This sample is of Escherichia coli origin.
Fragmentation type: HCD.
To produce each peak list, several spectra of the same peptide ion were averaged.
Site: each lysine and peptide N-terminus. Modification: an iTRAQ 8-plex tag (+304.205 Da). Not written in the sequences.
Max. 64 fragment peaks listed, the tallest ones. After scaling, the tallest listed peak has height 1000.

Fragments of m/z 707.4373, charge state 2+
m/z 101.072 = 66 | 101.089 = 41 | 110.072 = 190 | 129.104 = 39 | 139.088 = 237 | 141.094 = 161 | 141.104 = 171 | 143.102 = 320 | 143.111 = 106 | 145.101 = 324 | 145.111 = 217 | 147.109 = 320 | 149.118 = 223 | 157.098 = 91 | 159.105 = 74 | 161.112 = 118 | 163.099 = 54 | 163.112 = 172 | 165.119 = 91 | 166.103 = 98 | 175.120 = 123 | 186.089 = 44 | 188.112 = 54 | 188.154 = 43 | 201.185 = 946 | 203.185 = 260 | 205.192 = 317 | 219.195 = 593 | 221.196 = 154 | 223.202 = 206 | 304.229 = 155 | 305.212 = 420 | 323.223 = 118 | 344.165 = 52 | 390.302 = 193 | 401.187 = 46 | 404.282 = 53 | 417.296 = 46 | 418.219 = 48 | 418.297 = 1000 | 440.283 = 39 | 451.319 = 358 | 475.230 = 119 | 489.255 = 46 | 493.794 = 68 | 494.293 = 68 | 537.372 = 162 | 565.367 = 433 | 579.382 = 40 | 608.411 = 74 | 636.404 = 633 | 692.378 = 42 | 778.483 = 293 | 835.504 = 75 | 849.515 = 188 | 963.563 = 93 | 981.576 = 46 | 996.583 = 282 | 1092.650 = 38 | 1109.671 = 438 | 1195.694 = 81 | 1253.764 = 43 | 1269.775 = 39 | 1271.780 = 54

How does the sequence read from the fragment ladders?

Given a precursor m/z of 707.4373 and a charge of 2+, the neutral mass equals 1412.860 Da.

From the C-terminus, the y series, with water plus one proton (19.018) as its origin:
y1 451.319: +432.301 = K(+304.21)
y2 579.382: +128.063 = Q
y ion 849.515: +270.133 = maybe N + R; order not shown
y ion 996.583: +147.068 = F
MH+ - last y ion: 417.28 = L/I with the terminal +304.21

b ions read from the N-terminal end; the starting point is a proton (1.007):
b1 418.297: +417.290 = L/I with the terminal +304.21
b2 565.367: +147.070 = F
b3 636.404: +71.037 = A
b5 778.483: +142.079 = a gap consistent with A + A
b6 835.504: +57.021 = G
b7 963.563: +128.059 = Q
Remaining mass between the last b ion and MH+ - H2O: 432.29 = K(+304.21)

The steps fix LFA<gap 142.079>GQK, where a mass stands for residues that they leave open. L = Leu or Ile.

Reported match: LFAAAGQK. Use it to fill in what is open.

- AA: calculated 142.074, observed 142.079
The whole peptide comes to 1412.860 Da, against 1412.860 measured.

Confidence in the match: 99%
Ion assignments: [(101.072, "imm(Q)"), (305.212, "whole tag"), (390.302, "a1"), (418.297, "b1"), (451.319, "y1"), (537.372, "a2"), (565.367, "b2"), (579.382, "y2"), (608.411, "a3"), (636.404, "b3"), (778.483, "b5"), (835.504, "b6"), (849.515, "y6"), (963.563, "b7"), (996.583, "y7")]